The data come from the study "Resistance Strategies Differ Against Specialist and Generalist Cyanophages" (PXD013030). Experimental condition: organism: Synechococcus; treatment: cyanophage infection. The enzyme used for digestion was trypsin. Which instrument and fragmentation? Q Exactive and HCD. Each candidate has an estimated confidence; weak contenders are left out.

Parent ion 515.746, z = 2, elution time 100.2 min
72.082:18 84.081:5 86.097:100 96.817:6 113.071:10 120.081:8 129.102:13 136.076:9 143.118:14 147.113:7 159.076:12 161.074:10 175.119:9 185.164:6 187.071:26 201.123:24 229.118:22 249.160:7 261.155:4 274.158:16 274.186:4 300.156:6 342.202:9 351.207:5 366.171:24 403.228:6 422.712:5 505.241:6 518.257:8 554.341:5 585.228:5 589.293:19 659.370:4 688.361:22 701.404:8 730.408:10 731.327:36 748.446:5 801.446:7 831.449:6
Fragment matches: 84.081 -> immonium K-NH3, 86.097 -> immonium L/I, 129.102 -> y1-H2O, 147.113 -> y1, 159.076 -> a2, 187.071 -> b2, 300.156 -> b3, 366.171 -> y6 2+, 422.712 -> y7 2+, 505.241 -> y4, 585.228 -> internal PEGWD, 731.327 -> y6
Candidate: GELPEGWDK
Est. probability: 98%
Other possibilities: none
Formula: C46H67N11O16
Theoretical neutral mass: 1029.4767 Da
Explained intensity: 47%
Cleavages seen: 4 of 8
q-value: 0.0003
Residues whose order the peaks leave open: G1-E2, P4-E5, G6-D8